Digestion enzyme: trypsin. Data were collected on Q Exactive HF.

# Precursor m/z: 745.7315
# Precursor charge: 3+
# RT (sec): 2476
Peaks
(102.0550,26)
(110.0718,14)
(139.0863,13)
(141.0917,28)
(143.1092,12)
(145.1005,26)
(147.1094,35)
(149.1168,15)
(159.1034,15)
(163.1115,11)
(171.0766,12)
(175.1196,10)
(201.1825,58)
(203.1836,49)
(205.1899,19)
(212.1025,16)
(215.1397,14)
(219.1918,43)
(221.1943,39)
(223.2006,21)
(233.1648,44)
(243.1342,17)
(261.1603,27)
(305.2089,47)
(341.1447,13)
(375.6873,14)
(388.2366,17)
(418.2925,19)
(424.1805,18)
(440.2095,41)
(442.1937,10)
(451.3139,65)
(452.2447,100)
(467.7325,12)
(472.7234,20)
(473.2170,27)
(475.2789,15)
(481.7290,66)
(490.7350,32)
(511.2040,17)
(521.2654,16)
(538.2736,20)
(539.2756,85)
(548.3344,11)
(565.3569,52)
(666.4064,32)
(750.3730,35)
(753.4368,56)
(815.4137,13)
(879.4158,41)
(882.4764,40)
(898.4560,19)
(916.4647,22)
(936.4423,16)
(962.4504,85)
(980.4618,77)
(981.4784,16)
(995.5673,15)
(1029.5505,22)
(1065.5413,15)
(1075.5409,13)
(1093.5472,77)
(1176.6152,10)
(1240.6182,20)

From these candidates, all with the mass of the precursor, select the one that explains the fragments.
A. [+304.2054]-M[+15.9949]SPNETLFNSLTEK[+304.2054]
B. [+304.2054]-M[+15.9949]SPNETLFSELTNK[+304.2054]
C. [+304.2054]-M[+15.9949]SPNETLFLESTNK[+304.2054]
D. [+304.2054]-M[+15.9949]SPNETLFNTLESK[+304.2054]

Selected: C, [+304.2054]-M[+15.9949]SPNETLFLESTNK[+304.2054].

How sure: confident
Fragment assignments: 451.3139 y1, 565.3569 y2, 666.4064 y3, 753.4368 y4, 882.4764 y5, 995.5673 y6, 452.2447 b1, 539.2756 b2, 750.3730 b4, 879.4158 b5, 980.4618 b6, 1093.5472 b7, 1240.6182 b8, 548.3344 y2-NH3, 475.2789 b2-CH4SO, 521.2654 b2-H2O, 815.4137 b5-CH4SO, 916.4647 b6-CH4SO, 962.4504 b6-H2O, 1029.5505 b7-CH4SO, 1075.5409 b7-H2O, 1176.6152 b8-CH4SO, 212.1025 internal-PN, 215.1397 internal-TL, 233.1648 internal-LF-CO, 243.1342 internal-LE, 261.1603 internal-LF, 341.1447 internal-PNE, 442.1937 internal-PNET, 102.0550 immonium E, 305.2089 intact tag